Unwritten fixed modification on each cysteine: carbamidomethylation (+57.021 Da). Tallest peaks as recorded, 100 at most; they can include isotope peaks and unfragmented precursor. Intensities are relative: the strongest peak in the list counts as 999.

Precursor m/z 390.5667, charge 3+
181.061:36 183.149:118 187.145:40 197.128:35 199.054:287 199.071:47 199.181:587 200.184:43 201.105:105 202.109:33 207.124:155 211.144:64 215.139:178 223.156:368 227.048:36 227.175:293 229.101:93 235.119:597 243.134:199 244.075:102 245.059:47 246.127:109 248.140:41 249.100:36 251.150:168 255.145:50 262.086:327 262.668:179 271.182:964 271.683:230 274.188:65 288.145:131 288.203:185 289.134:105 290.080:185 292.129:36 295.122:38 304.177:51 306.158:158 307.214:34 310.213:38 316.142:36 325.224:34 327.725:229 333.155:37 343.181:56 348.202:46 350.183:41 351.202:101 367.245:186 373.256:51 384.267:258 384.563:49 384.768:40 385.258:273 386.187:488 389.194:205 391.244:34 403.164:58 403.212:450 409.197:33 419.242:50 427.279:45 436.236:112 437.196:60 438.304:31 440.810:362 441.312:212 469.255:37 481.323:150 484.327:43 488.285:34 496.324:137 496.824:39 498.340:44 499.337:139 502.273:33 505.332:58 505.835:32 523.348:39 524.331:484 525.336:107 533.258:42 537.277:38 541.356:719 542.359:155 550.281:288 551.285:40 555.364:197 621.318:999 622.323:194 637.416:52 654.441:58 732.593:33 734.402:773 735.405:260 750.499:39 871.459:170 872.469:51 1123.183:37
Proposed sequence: CELLIPIRR [confident]
Modifications: only the fixed ones | Monoisotopic mass: 1168.6750 Da | Share of listed intensity explained: 33% | Bond coverage: 5 of 8 | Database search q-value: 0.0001 | Observed mass: 1168.678 Da
Peak identities: 262.086 = a2 | 262.668 = y4-17^2+ | 271.182 = y4^2+ | 271.683 = y4^2+ isotope | 290.080 = b2 | 327.725 = y5^2+ | 367.245 = internal PIR | 384.267 = y6^2+ | 384.563 = parent-18^3+ | 384.768 = y6^2+ isotope | 403.164 = b3 | 427.279 = y3-17 | 440.810 = y7^2+ | 441.312 = y7^2+ isotope | 496.324 = y8-18^2+ | 496.824 = y8-18^2+ isotope | 505.332 = y8^2+ | 505.835 = y8^2+ isotope | 523.348 = y4-18 | 524.331 = y4-17 | 525.336 = y4-17 isotope | 541.356 = y4 | 542.359 = y4 isotope | 637.416 = y5-17 | 654.441 = y5 | 750.499 = y6-17
Another precursor seems to contribute: MAPHIAFPMR, charge 3, m/z 390.87; its peaks: 306.158 = y2 | 403.212 = y3 | 437.196 = b4 | 550.281 = b5 | 621.318 = b6 | 734.402 = y6 | 871.459 = y7

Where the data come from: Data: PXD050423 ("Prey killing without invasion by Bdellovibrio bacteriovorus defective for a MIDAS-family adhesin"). Recorded for this sample: organism: Escherichia coli prey with Bdellovibrio bacteriovorus predator; strain: B. bacteriovorus HD100 Δbd0875 on E. coli S17-1; material: empty bdelloplasts enriched by Percoll gradient; genotype: predator deletion of bd0875 (MIDAS adhesin). Digestion: trypsin. How were the spectra acquired? On Q Exactive, using HCD.